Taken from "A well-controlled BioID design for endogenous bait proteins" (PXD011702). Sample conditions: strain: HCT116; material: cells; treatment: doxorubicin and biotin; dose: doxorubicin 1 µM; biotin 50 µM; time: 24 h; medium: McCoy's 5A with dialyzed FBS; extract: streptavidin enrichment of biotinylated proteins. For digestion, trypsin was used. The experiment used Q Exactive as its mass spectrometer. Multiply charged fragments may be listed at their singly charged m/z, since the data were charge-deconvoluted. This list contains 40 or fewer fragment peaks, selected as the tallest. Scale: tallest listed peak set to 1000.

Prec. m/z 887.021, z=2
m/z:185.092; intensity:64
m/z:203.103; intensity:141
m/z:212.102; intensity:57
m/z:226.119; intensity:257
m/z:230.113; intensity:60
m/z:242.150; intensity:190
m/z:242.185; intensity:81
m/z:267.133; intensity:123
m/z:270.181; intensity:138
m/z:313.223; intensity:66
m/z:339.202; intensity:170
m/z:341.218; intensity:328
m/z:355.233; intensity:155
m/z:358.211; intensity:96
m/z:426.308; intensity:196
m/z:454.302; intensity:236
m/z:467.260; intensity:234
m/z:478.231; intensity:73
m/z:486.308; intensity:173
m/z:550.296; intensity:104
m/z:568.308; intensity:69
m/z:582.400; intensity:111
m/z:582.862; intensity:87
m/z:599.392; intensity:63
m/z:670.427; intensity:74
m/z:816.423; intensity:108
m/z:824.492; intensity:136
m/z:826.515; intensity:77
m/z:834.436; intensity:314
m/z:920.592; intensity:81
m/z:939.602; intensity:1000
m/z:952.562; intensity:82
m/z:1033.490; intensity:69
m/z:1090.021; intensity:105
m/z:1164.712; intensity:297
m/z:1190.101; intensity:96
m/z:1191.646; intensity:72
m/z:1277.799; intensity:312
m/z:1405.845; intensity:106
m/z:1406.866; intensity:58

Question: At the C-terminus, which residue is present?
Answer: Phenylalanine, symbol F.

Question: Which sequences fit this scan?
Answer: VGIALKPFLPQLQTTF (prob. 0.99)

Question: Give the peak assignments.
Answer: internal-TT-H2O = 185.092, internal-TT = 203.103, internal-QT-H2O = 212.102, internal-PQ = 226.119, internal-QT = 230.113, internal-QL = 242.150, a3 = 242.185, y2 = 267.133, b3 = 270.181, a4 = 313.223, internal-LPQ = 339.202, b4 = 341.218, internal-GIAL = 355.233, internal-PFL = 358.211, a5 = 426.308, b5 = 454.302, internal-PQLQ = 467.260, y4-H2O = 478.231, internal-LKPF = 486.308, internal-PQLQT = 568.308, b6 = 582.400, b11 2+ = 582.862, y7-H2O = 816.423, b8 = 826.515, y7 = 834.436, b9 = 939.602, b11 = 1164.712, y10 = 1191.646, b12 = 1277.799, b13 = 1405.845